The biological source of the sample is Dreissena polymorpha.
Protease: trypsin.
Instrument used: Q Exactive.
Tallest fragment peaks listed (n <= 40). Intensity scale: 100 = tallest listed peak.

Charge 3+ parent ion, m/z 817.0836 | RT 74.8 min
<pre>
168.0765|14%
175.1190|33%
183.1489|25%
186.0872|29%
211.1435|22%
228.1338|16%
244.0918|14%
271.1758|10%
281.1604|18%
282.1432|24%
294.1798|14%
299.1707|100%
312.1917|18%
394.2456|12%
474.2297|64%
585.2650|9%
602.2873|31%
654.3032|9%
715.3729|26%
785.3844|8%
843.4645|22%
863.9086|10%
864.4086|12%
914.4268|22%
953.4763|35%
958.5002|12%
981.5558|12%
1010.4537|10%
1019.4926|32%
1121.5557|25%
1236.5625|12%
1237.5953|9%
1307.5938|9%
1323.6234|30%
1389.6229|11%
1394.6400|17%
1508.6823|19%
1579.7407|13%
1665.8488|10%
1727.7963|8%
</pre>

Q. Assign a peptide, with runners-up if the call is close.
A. QGLLPLTFANASDYDKIQPSDR
How sure: high

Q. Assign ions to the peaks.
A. 168.0765 b2-H2O | 175.1190 y1 | 183.1489 internal-LP-CO | 186.0872 b2 | 211.1435 internal-LP | 271.1758 a3 | 281.1604 b3-H2O | 282.1432 b3-NH3 | 294.1798 internal-PLT-H2O | 299.1707 b3 | 312.1917 internal-PLT | 394.2456 b4-H2O | 474.2297 y4 | 585.2650 y5-NH3 | 602.2873 y5 | 715.3729 y6 | 843.4645 y7 | 863.9086 y15^2 | 864.4086 y15^2+i | 914.4268 y16^2 | 958.5002 y8 | 1019.4926 y18^2 | 1121.5557 y9 | 1323.6234 y11 | 1394.6400 y12 | 1508.6823 y13 | 1579.7407 y14

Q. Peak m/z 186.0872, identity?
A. For m/z 186.0872, the assignment is b2: the first 2 residues (QG), charge 1+.

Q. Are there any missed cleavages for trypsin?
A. 1 altogether: after K16.